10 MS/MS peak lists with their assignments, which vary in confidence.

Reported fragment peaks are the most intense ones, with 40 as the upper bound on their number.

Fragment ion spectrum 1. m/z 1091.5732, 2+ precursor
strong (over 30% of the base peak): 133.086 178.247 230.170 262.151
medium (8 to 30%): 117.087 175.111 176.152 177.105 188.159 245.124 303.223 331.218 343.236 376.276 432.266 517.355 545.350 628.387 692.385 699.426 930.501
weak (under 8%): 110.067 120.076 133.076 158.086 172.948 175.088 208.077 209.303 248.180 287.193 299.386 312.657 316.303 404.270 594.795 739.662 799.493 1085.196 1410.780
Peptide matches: unidentified

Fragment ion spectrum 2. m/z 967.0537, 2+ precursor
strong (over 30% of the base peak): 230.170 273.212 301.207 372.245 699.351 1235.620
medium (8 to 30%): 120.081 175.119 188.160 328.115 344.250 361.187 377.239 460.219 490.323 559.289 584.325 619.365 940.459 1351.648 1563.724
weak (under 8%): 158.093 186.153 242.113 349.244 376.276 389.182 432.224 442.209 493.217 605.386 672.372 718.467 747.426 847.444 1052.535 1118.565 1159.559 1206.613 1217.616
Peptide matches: unassigned

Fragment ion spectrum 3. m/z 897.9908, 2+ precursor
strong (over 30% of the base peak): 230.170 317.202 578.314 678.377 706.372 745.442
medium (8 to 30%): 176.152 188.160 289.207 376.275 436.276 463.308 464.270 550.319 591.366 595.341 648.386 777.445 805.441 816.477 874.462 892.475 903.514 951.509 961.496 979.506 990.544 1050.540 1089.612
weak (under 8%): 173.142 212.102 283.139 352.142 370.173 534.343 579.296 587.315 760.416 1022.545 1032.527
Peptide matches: not identified

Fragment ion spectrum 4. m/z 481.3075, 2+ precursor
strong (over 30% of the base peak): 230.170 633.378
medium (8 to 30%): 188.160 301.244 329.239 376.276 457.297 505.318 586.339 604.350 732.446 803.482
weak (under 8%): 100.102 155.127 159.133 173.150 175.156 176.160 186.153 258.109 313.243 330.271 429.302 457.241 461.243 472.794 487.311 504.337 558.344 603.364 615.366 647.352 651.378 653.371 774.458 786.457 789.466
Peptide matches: unknown

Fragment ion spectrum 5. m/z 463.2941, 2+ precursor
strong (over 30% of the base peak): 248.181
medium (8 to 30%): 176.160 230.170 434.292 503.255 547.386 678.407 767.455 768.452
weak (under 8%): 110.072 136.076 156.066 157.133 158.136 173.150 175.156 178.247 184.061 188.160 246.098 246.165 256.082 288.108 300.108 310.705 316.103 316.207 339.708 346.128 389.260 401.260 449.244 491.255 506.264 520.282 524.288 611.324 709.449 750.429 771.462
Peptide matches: no peptide assigned

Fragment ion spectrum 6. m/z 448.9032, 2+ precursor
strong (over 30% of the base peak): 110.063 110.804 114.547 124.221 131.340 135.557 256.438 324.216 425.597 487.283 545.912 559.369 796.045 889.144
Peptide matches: unknown

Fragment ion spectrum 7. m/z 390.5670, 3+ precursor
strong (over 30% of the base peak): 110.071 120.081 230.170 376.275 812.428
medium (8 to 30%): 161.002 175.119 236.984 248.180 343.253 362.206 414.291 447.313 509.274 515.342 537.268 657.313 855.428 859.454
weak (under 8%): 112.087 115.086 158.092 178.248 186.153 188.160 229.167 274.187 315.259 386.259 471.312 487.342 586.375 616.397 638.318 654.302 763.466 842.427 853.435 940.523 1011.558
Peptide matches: unassigned

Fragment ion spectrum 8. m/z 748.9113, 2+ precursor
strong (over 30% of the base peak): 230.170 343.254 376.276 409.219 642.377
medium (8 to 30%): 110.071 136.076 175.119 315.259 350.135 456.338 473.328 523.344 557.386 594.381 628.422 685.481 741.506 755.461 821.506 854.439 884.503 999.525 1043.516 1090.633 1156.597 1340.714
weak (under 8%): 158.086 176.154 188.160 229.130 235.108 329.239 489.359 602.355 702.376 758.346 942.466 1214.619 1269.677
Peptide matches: unknown

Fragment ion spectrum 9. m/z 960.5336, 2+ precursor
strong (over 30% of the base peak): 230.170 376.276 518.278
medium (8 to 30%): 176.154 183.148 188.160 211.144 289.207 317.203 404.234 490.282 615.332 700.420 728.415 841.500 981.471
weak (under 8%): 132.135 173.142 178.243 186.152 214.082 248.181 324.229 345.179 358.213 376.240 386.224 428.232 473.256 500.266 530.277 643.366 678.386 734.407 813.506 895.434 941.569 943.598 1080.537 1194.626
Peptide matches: no peptide assigned

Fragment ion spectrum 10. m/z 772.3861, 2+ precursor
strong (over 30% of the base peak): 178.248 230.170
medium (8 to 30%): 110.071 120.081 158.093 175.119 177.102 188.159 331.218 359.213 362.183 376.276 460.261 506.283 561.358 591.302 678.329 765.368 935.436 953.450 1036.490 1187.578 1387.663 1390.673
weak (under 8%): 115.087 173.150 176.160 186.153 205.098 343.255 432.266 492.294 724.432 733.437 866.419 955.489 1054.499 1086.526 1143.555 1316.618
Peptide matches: unassigned

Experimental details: The sample is from Homo sapiens. For digestion, trypsin was used. The spectra were recorded on Q Exactive.